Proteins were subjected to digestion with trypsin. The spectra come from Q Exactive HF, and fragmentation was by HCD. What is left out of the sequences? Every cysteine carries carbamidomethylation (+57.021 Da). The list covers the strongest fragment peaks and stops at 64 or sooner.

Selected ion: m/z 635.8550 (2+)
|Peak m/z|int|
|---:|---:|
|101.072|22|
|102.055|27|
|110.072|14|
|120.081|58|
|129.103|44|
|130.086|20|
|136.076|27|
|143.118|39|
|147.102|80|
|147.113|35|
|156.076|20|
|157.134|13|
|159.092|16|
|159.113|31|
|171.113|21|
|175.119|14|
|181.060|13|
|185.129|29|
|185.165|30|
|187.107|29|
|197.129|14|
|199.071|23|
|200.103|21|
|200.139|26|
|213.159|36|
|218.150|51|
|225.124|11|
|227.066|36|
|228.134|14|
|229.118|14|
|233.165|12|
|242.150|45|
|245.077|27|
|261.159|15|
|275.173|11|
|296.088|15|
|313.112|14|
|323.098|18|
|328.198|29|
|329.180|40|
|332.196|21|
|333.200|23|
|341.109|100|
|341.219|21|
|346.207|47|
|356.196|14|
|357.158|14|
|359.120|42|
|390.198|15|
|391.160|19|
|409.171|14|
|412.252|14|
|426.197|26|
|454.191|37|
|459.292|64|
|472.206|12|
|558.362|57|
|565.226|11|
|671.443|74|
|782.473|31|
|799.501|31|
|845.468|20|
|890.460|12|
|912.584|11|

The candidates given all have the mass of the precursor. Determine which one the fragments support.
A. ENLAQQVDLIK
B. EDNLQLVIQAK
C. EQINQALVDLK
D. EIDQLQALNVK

It's B: EDNLQLVIQAK. Compare the matched b and y ions: 1 for A, 11 for B, 1 for C and 1 for D.

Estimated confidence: 99%
Ions assigned:
mz,ion
101.072,Q immonium
102.055,a(1)
129.103,y(1)-18
130.086,y(1)-17
147.113,y(1)
185.165,internal LV-28
200.103,internal QA
200.139,y(2)-18
213.159,internal LV
218.150,y(2)
227.066,b(2)-18
228.134,internal NL
242.150,internal LQ
245.077,b(2)
328.198,y(3)-18
329.180,y(3)-17
341.109,b(3)-18
341.219,internal QLV
346.207,y(3)
356.196,internal NLQ
359.120,b(3)
454.191,b(4)-18
459.292,y(4)
472.206,b(4)
558.362,y(5)
671.443,y(6)
782.473,y(7)-17
799.501,y(7)
912.584,y(8)